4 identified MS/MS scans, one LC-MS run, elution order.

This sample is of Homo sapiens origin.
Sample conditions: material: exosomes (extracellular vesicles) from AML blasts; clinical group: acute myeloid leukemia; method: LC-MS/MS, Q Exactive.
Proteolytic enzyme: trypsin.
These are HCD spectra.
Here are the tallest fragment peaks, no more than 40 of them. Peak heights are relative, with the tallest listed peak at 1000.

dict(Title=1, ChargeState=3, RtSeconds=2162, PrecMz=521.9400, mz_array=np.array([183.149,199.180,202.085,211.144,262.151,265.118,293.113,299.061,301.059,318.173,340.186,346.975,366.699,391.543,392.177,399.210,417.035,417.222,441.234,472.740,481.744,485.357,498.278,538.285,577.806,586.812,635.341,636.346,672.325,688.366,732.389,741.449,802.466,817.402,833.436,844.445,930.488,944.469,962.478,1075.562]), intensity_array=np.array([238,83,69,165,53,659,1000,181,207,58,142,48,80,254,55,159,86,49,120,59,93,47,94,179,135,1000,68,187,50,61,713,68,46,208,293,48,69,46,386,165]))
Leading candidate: YEVPLETPHVHSR
Conf.: very strong
Calculated monoisotopic mass: 1562.7841 Da; Precursor error: +9.0 ppm; Source protein: Lysosomal alpha-glucosidase (GAA, P10253)
Identified fragments:
| m/z | ion |
|---|---|
| 183.149 | int. PL-CO |
| 211.144 | int. PL |
| 262.151 | y_2 |
| 265.118 | a_2 |
| 293.113 | b_2 |
| 318.173 | y_5++ |
| 340.186 | int. PLE |
| 366.699 | y_6++ |
| 391.543 | y_10+++ |
| 392.177 | b_3 |
| 399.210 | y_3 |
| 417.222 | y_7++ |
| 441.234 | int. PLET |
| 472.740 | y_8-H2O++ |
| 481.744 | y_8++ |
| 498.278 | y_4 |
| 538.285 | y_9++ |
| 577.806 | y_10-H2O++ |
| 586.812 | y_10++ |
| 635.341 | y_5 |
| 636.346 | y_11++ |
| 732.389 | y_6 |
| 833.436 | y_7 |
| 944.469 | y_8-H2O |
| 962.478 | y_8 |
| 1075.562 | y_9 |

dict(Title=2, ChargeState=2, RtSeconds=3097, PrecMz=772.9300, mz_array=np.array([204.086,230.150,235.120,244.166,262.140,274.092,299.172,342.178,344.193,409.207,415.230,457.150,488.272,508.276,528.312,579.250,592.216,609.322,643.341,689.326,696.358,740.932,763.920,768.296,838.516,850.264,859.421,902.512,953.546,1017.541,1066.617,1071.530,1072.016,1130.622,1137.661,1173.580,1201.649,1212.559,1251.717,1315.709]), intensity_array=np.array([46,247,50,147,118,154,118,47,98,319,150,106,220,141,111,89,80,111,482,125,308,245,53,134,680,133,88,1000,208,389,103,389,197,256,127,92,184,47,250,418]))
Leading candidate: TKNALDPM(+15.99)SVLLAR
Conf.: strong
Calculated monoisotopic mass: 1543.8392 Da; Precursor error: +4.0 ppm; Source protein: Lysosomal Pro-X carboxypeptidase (PRCP, P42785)
Identified fragments:
| m/z | ion |
|---|---|
| 230.150 | b_2 |
| 299.172 | int. NAL |
| 344.193 | b_3 |
| 415.230 | b_4 |
| 528.312 | b_5 |
| 643.341 | b_6 |
| 740.932 | precursor-CH4SO++ |
| 763.920 | precursor-H2O++ |
| 838.516 | y_8-CH4SO |
| 902.512 | y_8 |
| 953.546 | y_9-CH4SO |
| 1017.541 | y_9 |
| 1066.617 | y_10-CH4SO |
| 1130.622 | y_10 |
| 1137.661 | y_11-CH4SO |
| 1201.649 | y_11 |
| 1315.709 | y_12 |

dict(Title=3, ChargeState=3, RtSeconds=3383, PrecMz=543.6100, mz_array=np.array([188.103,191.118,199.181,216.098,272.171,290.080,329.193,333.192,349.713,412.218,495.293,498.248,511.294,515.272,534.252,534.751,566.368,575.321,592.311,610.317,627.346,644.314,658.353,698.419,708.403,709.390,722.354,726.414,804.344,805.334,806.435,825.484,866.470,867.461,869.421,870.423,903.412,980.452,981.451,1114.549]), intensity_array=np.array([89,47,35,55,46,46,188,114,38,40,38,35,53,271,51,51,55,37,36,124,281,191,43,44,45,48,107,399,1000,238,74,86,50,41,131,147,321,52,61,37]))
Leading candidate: KSPLSNVVC(+57.02)EWGPR
Conf.: very strong
Calculated monoisotopic mass: 1627.8141 Da; Precursor error: -3.6 ppm; Source protein: Interleukin-6 receptor subunit alpha (IL6R, P08887)
Identified fragments:
| m/z | ion |
|---|---|
| 272.171 | y_2 |
| 290.080 | int. C(+57.02)E |
| 329.193 | y_3 |
| 412.218 | int. PLSN |
| 495.293 | b_5-H2O |
| 498.248 | y_4-NH3 |
| 515.272 | y_4 |
| 610.317 | b_6-NH3 |
| 627.346 | b_6 |
| 644.314 | y_5 |
| 698.419 | a_7 |
| 708.403 | b_7-H2O |
| 709.390 | b_7-NH3 |
| 726.414 | b_7 |
| 804.344 | y_6 |
| 825.484 | b_8 |
| 903.412 | y_7 |
| 1114.549 | b_10 |

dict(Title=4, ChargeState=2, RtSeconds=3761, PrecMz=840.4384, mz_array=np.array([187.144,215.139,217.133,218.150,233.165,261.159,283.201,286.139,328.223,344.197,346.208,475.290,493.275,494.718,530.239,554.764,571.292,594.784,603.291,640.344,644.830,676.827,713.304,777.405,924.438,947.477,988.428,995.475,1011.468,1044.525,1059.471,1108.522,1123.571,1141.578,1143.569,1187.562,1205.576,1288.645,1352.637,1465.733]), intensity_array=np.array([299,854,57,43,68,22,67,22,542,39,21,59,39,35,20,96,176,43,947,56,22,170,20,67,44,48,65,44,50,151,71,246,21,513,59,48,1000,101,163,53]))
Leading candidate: TLIFPPSM(+15.99)HFFQAK
Conf.: very strong
Calculated monoisotopic mass: 1678.8541 Da; Precursor error: +4.8 ppm; Source protein: Adenosine deaminase 2 (ADA2, Q9NZK5)
Identified fragments:
| m/z | ion |
|---|---|
| 187.144 | a_2 |
| 215.139 | b_2 |
| 218.150 | y_2 |
| 233.165 | int. IF-CO |
| 261.159 | int. IF |
| 328.223 | b_3 |
| 346.208 | y_3 |
| 475.290 | b_4 |
| 493.275 | y_4 |
| 554.764 | y_9++ |
| 571.292 | y_10-CH4SO++ |
| 594.784 | y_10-NH3++ |
| 603.291 | y_10++ |
| 640.344 | y_5 |
| 644.830 | y_11-CH4SO++ |
| 676.827 | y_11++ |
| 713.304 | int. PPSM(+15.99)HF |
| 777.405 | y_6 |
| 924.438 | y_7 |
| 947.477 | y_8-CH4SO |
| 1011.468 | y_8 |
| 1044.525 | y_9-CH4SO |
| 1108.522 | y_9 |
| 1141.578 | y_10-CH4SO |
| 1187.562 | y_10-H2O |
| 1205.576 | y_10 |
| 1288.645 | y_11-CH4SO |
| 1352.637 | y_11 |
| 1465.733 | y_12 |